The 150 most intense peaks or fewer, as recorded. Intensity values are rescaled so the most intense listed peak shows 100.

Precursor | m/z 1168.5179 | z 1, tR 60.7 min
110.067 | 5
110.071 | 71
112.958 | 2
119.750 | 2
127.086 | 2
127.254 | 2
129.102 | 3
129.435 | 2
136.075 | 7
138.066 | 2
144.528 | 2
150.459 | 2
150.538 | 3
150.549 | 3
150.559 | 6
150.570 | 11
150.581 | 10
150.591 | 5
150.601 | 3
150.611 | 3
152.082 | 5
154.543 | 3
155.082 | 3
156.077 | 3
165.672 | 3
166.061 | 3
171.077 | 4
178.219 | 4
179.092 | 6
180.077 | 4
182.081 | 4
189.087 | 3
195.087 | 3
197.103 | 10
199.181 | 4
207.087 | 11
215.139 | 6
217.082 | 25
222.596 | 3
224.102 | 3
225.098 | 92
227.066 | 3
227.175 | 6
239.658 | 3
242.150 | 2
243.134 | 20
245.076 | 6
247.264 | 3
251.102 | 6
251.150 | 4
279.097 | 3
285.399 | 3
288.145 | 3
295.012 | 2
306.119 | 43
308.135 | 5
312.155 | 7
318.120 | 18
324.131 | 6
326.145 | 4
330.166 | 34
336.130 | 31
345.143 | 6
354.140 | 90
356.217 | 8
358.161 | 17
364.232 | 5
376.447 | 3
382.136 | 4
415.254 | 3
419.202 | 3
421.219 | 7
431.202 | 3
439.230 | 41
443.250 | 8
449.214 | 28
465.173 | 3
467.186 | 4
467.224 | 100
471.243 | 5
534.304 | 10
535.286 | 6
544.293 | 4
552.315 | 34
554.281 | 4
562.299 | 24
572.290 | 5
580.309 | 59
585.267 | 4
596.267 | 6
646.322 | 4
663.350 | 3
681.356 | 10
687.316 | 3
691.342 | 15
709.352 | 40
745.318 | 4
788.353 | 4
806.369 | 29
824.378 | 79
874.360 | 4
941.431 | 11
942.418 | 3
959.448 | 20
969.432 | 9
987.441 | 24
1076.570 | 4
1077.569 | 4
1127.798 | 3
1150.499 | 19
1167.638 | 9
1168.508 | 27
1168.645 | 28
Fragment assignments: y1 (182.081); y2 (345.143); b2 (225.098); b3 (354.140); b4 (467.224); b5 (580.309); b6 (709.352); b7 (824.378); b8 (987.441); b4-18 (449.214); b5-18 (562.299); b6-18 (691.342); b7-18 (806.369); b8-18 (969.432); a2 (197.103); a3 (326.145); a4 (439.230); a5 (552.315); a6 (681.356); a8 (959.448); parent-18 (1150.499); parent (1168.508); int. SE-28 (189.087); int. LL-28 (199.181); int. EL-28 (215.139); int. SE (217.082); int. ED-18 (227.066); int. LL (227.175); int. EL (243.134); int. ED (245.076); int. DY-28 (251.102); int. DY (279.097); int. SEL-18 (312.155); int. SEL (330.166); int. ELL (356.217); int. LED (358.161); int. SELL (443.250); int. LLED (471.243); imm(H) (110.071); imm(Y) (136.075)
Likeliest peptide: HSELLEDYY
Confidence in the match: near certain
Formula: C53H73N11O19
Monoisotopic mass: 1167.5084 Da
Cleavages seen: 7 of 8
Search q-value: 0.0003
Protein: ATP-binding cassette sub-family D member 3 (ABCD3, P28288)
Residues whose order the peaks leave open: H1-S2

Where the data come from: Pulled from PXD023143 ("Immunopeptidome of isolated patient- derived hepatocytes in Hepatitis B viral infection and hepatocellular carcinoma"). The material is from Homo sapiens. Sample conditions: extract: HLA-I bound peptides (immunoprecipitation). No protease digestion was performed before the peptides were measured. Acquired on Orbitrap Fusion Lumos with HCD.